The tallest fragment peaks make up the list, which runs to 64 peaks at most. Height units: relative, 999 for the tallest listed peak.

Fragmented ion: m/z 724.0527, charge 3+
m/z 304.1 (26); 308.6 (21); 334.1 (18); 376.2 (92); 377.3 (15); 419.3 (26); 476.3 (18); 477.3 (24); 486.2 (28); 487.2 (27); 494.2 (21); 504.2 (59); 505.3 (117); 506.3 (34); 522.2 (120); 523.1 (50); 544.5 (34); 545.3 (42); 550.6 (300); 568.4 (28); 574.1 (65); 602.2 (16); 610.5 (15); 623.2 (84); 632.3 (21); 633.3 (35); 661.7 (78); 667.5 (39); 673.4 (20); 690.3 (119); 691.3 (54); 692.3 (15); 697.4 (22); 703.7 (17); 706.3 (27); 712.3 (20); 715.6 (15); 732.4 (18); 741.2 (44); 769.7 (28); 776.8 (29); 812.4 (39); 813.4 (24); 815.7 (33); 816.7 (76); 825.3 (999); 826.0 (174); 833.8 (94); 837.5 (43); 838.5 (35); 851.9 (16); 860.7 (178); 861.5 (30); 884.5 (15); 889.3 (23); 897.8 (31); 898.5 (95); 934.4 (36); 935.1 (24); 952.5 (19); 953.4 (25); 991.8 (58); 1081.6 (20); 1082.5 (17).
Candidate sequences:
1. STDFAPIK(tmt)EDFGQEK(tmt) - 99%
Mods: a TMT 6/10/11-plex tag on K8 and a TMT 6/10/11-plex tag on K15 | Molecular formula: C92[13C]8H154N20[15N]2O31 | Error: +0.2 ppm | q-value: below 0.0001 | Source protein: Microtubule-associated protein 1B (MAP1B, P46821) | Protein positions: 1462-1476 | Residues whose order the peaks leave open: S1-D3, P6-I7, E9-D10
Annotated peaks: b3 304.1, y1 376.2, y1 isotope 377.3, a5 494.2, b5-H2O 504.2, y2 505.3, y2 isotope 506.3, b5 522.2, b5 isotope 523.1, b8^2 545.3, y10^3 550.6, y12^3 623.2, y3 633.3, y4-NH3 673.4, y4 690.3, y4 isotope 691.3, b7 732.4, y10^2 825.3, b13^2 833.8, y5 837.5, y11^2 860.7

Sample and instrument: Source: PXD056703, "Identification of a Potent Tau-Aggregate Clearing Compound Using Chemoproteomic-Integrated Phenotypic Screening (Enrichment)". Origin (species): Homo sapiens. Experimental condition: strain: SH-SY5Y; material: cell lysate; extract: streptavidin enrichment of probe-labelled proteins. The protease here was trypsin. Acquired on Orbitrap Fusion Lumos with CID. Fragment m/z values are accurate only to about 0.5.